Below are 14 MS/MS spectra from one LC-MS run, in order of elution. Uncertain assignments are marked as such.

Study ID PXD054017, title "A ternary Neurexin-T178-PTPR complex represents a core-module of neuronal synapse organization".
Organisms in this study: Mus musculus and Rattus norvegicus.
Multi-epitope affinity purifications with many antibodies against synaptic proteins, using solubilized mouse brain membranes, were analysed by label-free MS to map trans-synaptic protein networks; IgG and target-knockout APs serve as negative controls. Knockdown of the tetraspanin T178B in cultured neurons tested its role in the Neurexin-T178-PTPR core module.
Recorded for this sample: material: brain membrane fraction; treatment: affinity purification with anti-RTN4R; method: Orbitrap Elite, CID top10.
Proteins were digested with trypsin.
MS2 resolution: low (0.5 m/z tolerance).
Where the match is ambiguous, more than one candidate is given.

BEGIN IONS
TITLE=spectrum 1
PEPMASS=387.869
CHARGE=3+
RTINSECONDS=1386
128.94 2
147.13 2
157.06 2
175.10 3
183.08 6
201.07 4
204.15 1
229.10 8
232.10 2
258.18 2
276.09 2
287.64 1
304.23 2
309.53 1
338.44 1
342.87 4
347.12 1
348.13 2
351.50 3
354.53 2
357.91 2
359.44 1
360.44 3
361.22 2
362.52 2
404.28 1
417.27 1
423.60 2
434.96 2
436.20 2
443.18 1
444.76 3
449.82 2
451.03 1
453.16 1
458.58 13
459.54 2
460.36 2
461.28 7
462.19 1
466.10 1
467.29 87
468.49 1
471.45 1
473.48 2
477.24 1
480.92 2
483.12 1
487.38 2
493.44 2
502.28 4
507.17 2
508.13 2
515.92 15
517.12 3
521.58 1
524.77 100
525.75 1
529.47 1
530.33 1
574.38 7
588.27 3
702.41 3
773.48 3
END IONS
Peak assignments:
- y2, 276.09
- y3, 461.28
- y4, 574.38
- y5, 702.41
- y6, 773.48
- y7^2+, 467.29
- y8^2+, 524.77
- b2, 229.10
- b5, 588.27
- y2-H2O, 258.18
- y8-H2O^2+, 515.92
- a2, 201.07
- y7-H2O^2+ or y7-NH3^2+, 458.58
- y3 13C, 462.19
Proposed peptide: LDC(+57.02)AQLK(+57.02)EK (75%)
Observed mass: 1160.585 Da

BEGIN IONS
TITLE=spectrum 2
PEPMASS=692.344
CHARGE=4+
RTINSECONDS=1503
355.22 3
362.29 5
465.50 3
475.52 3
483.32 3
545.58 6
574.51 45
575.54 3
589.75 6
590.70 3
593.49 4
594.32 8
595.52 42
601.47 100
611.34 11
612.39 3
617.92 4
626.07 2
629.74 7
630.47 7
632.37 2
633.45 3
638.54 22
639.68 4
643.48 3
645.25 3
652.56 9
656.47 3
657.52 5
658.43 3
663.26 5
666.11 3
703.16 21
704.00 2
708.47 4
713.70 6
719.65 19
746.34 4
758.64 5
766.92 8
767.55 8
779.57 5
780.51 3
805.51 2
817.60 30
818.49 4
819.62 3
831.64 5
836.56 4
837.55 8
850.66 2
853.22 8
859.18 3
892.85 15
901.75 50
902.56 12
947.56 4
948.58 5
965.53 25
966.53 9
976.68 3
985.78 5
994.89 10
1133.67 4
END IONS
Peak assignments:
- y10^2+, 574.51
- y12^2+, 703.16
- y13^2+, 766.92
- y14^2+, 817.60
- y16^2+, 901.75
- y16^3+, 601.47
- y18^2+, 994.89
- y20^3+, 719.65
- b3, 355.22
- b5, 611.34
- b6, 708.47
- b8, 836.56
- b9, 965.53
- b12^2+, 617.92
- b14^2+, 746.34
- y16-H2O^3+, 595.52
- b5-NH3, 594.32
- y11^2+ or y17-H2O^3+, 638.54
- y16-H2O^2+ or y16-NH3^2+, 892.85
- b5 13C, 612.39
- b9 13C, 966.53
Proposed peptide: (+27.99)-TKPQQPAGEPATQEQPTPESRHPAR (80%) or TK(+27.99)PQQPAGEPATQEQPTPESRHPAR (5%)
Too few site-determining ions to place the modification firmly.
Observed mass: 2765.347 Da

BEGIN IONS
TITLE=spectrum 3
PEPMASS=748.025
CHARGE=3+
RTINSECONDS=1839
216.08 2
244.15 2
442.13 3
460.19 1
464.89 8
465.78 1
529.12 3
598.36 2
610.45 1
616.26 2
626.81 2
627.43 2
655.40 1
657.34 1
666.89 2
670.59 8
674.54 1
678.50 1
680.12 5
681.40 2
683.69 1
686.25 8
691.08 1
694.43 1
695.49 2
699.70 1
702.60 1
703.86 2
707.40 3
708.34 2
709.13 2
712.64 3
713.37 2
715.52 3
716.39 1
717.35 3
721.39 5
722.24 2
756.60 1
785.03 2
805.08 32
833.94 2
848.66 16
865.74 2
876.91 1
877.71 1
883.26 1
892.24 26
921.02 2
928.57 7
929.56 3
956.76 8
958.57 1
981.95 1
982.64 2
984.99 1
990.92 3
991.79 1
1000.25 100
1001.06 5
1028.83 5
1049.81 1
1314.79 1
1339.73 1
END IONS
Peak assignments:
- y10, 928.57
- y10^2+, 464.89
- y13^2+, 626.81
- y14^2+, 670.59
- y17^2+, 805.08
- y18^2+, 848.66
- y19^2+, 892.24
- y20^2+, 956.76
- y21^2+, 1000.25
- y8-NH3, 717.35
- b4-H2O, 442.13
- b6-H2O, 616.26
- y10 13C, 929.56
Proposed peptide: (+57.02)-SVSESSPGDSPVKPPEGSSGAAR (70%) or SVSE(+57.02)SSPGDSPVKPPEGSSGAAR (10%)
Too few site-determining ions to place the modification firmly.
Observed mass: 2241.053 Da

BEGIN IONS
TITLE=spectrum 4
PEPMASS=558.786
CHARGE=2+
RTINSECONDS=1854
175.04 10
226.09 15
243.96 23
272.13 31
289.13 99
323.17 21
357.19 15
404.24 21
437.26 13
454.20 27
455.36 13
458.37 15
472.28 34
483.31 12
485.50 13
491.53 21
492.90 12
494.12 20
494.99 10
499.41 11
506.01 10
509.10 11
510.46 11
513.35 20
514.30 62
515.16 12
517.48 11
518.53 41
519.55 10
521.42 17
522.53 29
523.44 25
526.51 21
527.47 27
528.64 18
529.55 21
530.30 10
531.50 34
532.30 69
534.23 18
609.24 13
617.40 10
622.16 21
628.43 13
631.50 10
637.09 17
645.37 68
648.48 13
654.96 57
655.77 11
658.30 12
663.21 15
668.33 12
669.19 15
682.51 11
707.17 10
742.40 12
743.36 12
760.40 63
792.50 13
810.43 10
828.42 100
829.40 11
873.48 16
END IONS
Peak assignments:
- y1, 175.04
- y2, 289.13
- y3, 404.24
- y4, 532.30
- y5, 645.37
- y5^2+, 323.17
- y6, 760.40
- y7, 873.48
- y7^2+, 437.26
- b2, 243.96
- b3, 357.19
- b4, 472.28
- b7, 828.42
- y2-NH3, 272.13
- y6-H2O, 742.40
- b2-H2O, 226.09
- b4-H2O, 454.20
- b7-H2O, 810.43
- b7 13C, 829.40
Proposed peptide: (+27.99)-SQLDLKDNR (85%)
Formula: C45H77N15O18; Intensity explained: 45%; Cleavages seen: 7 of 8; Observed mass: 1115.557 Da

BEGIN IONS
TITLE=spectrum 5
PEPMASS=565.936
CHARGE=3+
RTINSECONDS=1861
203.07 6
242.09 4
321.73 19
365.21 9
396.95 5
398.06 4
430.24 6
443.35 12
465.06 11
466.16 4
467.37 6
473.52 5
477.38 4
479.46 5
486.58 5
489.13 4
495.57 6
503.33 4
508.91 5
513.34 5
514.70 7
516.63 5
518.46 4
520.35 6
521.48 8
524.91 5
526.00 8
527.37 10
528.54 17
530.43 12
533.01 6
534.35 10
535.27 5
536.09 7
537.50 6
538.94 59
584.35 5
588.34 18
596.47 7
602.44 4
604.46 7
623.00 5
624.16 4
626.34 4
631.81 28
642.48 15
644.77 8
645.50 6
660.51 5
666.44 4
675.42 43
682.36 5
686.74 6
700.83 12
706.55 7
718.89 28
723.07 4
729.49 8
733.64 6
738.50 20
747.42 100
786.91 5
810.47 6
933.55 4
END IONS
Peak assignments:
- y6, 642.48
- y6^2+, 321.73
- y7, 729.49
- y7^2+, 365.21
- y10^2+, 538.94
- y11^2+, 588.34
- y12^2+, 631.81
- y13^2+, 675.42
- y14^2+, 718.89
- y15^2+, 747.42
- b2, 203.07
- y5-H2O, 527.37
- y15-H2O^2+, 738.50
Proposed peptide: DSGSSSVFAESPGGK(+57.02)AR (70%)
Observed mass: 1694.786 Da

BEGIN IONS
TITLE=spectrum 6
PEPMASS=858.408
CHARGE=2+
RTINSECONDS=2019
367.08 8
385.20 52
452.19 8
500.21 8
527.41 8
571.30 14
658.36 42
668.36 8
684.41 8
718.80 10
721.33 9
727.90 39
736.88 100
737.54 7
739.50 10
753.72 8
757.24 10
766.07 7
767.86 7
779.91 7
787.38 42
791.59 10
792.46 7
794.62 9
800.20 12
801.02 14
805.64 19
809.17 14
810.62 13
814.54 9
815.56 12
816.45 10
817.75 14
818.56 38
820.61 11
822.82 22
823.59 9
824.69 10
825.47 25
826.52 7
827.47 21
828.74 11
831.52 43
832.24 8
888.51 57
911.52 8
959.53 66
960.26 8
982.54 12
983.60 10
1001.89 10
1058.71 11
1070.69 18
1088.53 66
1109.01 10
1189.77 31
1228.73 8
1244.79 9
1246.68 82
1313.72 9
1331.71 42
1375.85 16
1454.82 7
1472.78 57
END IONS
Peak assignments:
- y3, 385.20
- y4, 500.21
- y5, 571.30
- y6, 658.36
- y7, 787.38
- y8, 888.51
- y9, 959.53
- y10, 1088.53
- y11, 1189.77
- y12, 1246.68
- y13, 1375.85
- y14, 1472.78
- y14^2+, 736.88
- y15^2+, 801.02
- b5, 527.41
- b7, 757.24
- b10, 1058.71
- b13, 1331.71
- y12-H2O, 1228.73
- y14-H2O, 1454.82
- b4-H2O, 452.19
- b7-H2O, 739.50
- b9-H2O, 911.52
- b13-H2O, 1313.72
Proposed peptide: (+27.99)-SKPEGTEATESADLPR (85%)
Formula: C70H114N20O30; Intensity explained: 59%; Cleavages seen: 13 of 15; Taxon: Mus musculus; Observed mass: 1714.801 Da

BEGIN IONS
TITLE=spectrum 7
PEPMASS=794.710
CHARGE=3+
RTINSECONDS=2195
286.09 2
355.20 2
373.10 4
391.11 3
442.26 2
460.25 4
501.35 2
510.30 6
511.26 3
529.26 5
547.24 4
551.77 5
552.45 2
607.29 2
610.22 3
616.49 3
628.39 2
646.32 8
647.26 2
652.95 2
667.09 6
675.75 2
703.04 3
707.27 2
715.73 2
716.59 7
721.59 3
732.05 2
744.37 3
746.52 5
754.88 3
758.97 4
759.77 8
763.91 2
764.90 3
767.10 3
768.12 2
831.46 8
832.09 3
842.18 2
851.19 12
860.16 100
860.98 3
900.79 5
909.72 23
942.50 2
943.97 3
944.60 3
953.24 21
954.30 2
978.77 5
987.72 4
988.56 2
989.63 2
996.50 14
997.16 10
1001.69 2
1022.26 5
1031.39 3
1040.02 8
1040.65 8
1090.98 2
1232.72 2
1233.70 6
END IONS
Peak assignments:
- y4, 510.30
- y9, 1001.69
- y11^2+, 616.49
- y12^2+, 667.09
- y13^2+, 716.59
- y15^2+, 831.46
- y16^2+, 860.16
- y17^2+, 909.72
- y18^2+, 953.24
- y19^2+, 996.50
- y20^2+, 1040.02
- b4, 391.11
- y16-H2O^2+, 851.19
- b3-H2O, 286.09
- b4-H2O, 373.10
- b5-H2O, 460.25
- b6-H2O, 547.24
- b7-H2O, 646.32
- b7-H2O 13C, 647.26
Proposed peptide: (+27.99)-SSTSSSVGTEVTETPAHSVPHTR (80%)
Observed mass: 2381.108 Da

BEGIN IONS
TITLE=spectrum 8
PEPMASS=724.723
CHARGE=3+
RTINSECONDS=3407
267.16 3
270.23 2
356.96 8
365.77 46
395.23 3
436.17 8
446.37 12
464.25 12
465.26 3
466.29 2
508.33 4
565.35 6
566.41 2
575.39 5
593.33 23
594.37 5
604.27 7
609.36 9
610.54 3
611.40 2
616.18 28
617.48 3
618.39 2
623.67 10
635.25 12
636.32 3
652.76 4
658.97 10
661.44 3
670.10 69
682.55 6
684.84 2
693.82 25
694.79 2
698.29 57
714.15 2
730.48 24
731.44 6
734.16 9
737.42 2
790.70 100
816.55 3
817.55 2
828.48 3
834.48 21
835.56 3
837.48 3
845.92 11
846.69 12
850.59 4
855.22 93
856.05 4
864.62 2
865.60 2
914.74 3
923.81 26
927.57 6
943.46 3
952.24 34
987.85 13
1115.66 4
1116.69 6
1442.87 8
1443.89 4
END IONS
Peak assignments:
- y4, 446.37
- y6, 730.48
- y6^2+, 365.77
- y12^2+, 670.10
- y13^2+, 734.16
- y14^2+, 790.70
- y15^2+, 855.22
- y16^2+, 923.81
- y16^3+, 616.18
- y17^2+, 952.24
- y17^3+, 635.25
- y18^2+, 987.85
- y18^3+, 658.97
- b3, 270.23
- b5, 464.25
- b6, 593.33
- b8, 834.48
- b11, 1115.66
- b14, 1442.87
- y7-NH3, 828.48
- y8-NH3, 927.57
- b6-H2O, 575.39
- b8-H2O, 816.55
- b5 13C, 465.26
- b6 13C, 594.37
- y6 13C, 731.44
- b8 13C, 835.56
- b14 13C, 1443.89
Proposed peptide: (+27.99)-VAAGHELQPLAIVDQRPSSR (90%)
Formula: C93H154N30O30; Intensity explained: 72%; Cleavages seen: 10 of 19; Observed mass: 2171.147 Da

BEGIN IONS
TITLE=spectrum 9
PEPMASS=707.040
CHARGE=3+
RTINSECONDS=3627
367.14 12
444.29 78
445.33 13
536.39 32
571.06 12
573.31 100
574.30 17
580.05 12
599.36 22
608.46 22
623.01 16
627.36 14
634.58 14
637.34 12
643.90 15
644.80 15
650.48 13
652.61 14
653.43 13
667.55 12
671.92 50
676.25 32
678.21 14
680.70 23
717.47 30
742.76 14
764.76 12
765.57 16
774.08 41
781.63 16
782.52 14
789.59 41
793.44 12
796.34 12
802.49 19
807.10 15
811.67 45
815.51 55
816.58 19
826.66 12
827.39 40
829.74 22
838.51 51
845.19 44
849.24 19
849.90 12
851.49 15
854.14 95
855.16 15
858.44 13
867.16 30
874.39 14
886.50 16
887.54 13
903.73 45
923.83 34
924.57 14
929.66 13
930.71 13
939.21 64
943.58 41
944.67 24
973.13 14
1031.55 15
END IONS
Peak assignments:
- y4, 444.29
- y5, 573.31
- y7, 815.51
- y8, 886.50
- y9, 943.58
- y14^2+, 789.59
- y15^2+, 854.14
- y16^2+, 903.73
- y17^2+, 939.21
- b13^2+, 717.47
- b14^2+, 774.08
- b15^2+, 838.51
- b16^2+, 867.16
- b17^2+, 923.83
- b18^2+, 973.13
- b8-H2O, 924.57
- y4 13C, 445.33
- y5 13C, 574.30
- y7 13C, 816.58
- y9 13C, 944.67
Proposed peptide: ELAVETK(+57.02)NFSGAELEGLVR (55%) or ELAVE(+57.02)TKNFSGAELEGLVR (15%)
Too few site-determining ions to place the modification firmly.
Observed mass: 2118.098 Da

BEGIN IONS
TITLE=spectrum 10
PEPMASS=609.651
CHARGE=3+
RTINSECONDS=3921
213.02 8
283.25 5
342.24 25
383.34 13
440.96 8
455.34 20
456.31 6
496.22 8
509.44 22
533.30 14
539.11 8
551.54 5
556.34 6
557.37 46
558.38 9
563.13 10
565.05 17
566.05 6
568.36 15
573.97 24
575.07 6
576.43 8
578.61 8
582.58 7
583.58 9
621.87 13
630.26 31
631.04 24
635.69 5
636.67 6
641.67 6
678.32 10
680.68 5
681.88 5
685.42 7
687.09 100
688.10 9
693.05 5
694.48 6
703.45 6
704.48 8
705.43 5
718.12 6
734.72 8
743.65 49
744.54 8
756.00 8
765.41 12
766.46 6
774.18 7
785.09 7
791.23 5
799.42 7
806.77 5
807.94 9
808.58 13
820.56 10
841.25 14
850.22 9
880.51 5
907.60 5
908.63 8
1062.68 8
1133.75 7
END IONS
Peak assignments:
- y6, 557.37
- y7, 694.48
- y8, 765.41
- y8^2+, 383.34
- y9, 880.51
- y9^2+, 440.96
- y10^2+, 509.44
- y11^2+, 573.97
- y12^2+, 630.26
- y13^2+, 687.09
- y14^2+, 743.65
- y15^2+, 807.94
- y15^3+, 539.11
- b3, 342.24
- b4, 455.34
- b5, 568.36
- b9, 1062.68
- b10, 1133.75
- b16^2+, 841.25
- y11-H2O^2+, 565.05
- b4 13C, 456.31
- y6 13C, 558.38
- y8 13C, 766.46
Proposed peptide: (+27.99)-LAELLLEHDAHPNAAGK (85%)
Formula: C80H127N23O26; Intensity explained: 59%; Cleavages seen: 11 of 16; Observed mass: 1825.931 Da

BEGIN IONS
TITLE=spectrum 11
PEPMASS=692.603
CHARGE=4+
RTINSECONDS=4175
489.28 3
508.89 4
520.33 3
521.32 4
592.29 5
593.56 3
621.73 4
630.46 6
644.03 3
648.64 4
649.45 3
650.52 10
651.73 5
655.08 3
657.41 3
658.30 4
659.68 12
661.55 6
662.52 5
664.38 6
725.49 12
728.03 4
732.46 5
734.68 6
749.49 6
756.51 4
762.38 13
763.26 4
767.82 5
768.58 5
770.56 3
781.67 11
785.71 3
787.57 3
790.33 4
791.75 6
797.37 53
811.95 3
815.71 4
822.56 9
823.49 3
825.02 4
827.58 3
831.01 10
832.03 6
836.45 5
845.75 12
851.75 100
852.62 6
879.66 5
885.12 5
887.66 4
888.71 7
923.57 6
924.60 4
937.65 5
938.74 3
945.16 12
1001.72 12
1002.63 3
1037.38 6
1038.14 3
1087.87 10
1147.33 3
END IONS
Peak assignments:
- y6, 732.46
- y13^2+, 781.67
- y14^2+, 831.01
- y16^2+, 945.16
- y17^2+, 1001.72
- y19^2+, 1087.87
- y19^3+, 725.49
- y21^3+, 797.37
- y22^3+ or b15-H2O^2+, 851.75
Proposed peptide: NTYSQTALDIVHQFTTSQASK(+57.02)EIK (35%) or NTYSQTALDIVHQFTTSQASKE(+57.02)IK (20%) or NTYSQTALDIVH(+57.02)QFTTSQASKEIK (10%)
Too few site-determining ions to place the modification firmly.
Observed mass: 2766.383 Da

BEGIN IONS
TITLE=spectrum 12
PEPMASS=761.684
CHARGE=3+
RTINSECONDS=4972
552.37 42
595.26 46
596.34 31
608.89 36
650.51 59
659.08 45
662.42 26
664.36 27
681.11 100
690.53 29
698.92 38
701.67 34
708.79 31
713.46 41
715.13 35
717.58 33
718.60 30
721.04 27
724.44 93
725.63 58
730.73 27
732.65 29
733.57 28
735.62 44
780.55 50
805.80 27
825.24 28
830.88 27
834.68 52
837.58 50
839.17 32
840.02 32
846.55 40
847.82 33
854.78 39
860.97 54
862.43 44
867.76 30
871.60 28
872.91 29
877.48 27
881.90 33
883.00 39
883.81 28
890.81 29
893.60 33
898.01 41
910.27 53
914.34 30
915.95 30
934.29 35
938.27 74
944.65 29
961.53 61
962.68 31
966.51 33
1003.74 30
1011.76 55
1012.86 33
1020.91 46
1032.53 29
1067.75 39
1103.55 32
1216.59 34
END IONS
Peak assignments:
- y5, 595.26
- y6, 724.44
- y7, 837.58
- y8, 966.51
- y9, 1067.75
- b8, 846.55
- b10, 1032.53
- b11, 1103.55
- b11^2+, 552.37
- b12, 1216.59
- b12^2+, 608.89
- b15^2+, 780.55
- b18^2+, 938.27
- b19^2+, 1011.76
- y6 13C, 725.63
Proposed peptide: (+57.02)-SPAPSSDFADAITELEDAFSR (45%) or SPAPSSD(+57.02)FADAITELEDAFSR (15%)
Too few site-determining ions to place the modification firmly.
Observed mass: 2282.030 Da

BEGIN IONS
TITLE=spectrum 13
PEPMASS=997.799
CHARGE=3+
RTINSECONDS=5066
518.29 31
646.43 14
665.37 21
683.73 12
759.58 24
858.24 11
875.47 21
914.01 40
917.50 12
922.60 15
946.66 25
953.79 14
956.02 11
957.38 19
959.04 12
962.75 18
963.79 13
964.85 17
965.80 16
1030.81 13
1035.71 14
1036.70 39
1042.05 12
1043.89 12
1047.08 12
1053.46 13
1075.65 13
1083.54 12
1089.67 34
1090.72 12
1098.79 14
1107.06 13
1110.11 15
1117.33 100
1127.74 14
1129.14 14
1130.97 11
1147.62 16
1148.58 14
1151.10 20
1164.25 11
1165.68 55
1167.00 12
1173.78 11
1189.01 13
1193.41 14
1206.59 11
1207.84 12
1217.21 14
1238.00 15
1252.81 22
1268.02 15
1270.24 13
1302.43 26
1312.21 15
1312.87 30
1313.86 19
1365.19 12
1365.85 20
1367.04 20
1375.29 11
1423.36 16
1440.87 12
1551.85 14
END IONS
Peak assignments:
- y4, 518.29
- y5, 646.43
- y6, 759.58
- y7, 922.60
- y8, 1036.70
- y9, 1165.68
- y10, 1312.87
- y11, 1440.87
- y19^2+, 1164.25
- b5, 665.37
- b7, 875.47
- b9, 1089.67
- b10, 1252.81
- b11, 1365.85
- b11^2+, 683.73
- b13, 1551.85
- b15^2+, 914.01
- b17^2+, 1035.71
- b18^2+, 1117.33
- b19^2+, 1173.78
- b20^2+, 1238.00
- b21^2+, 1302.43
- b23^2+, 1423.36
- y9-H2O, 1147.62
- b9 13C, 1090.72
- y10 13C, 1313.86
Proposed peptide: (+27.99)-DDSYRPIVDYIDAQFENYLQEELK (70%) or DDS(+27.99)YRPIVDYIDAQFENYLQEELK (5%)
Too few site-determining ions to place the modification firmly.
Observed mass: 2990.375 Da

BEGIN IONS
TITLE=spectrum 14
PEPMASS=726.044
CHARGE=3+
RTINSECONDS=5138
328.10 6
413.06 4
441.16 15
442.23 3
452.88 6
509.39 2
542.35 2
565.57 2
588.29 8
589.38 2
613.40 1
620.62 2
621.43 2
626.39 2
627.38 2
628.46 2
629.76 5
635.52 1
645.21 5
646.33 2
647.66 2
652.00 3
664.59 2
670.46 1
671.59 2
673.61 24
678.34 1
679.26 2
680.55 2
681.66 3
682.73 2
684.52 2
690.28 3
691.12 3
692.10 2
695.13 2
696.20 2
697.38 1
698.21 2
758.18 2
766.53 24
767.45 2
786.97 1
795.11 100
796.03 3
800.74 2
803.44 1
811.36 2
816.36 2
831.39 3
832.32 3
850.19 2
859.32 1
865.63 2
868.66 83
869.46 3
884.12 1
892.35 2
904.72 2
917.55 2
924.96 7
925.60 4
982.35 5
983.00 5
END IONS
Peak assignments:
- y10^2+, 629.76
- y11^2+, 673.61
- y13^2+, 795.11
- y14^2+, 868.66
- y15^2+, 924.96
- b3, 328.10
- b4, 441.16
- b5, 588.29
- b6, 645.21
- b7, 831.39
- y12^2+ or b13-H2O^2+, 766.53
- b4 13C, 442.23
- b5 13C, 589.38
- b6 13C, 646.33
Proposed peptide: (+27.99)-LADLFGWSQLIYNHITTR (90%)
Formula: C101H150N26O28; Intensity explained: 72%; Cleavages seen: 6 of 17; Observed mass: 2175.110 Da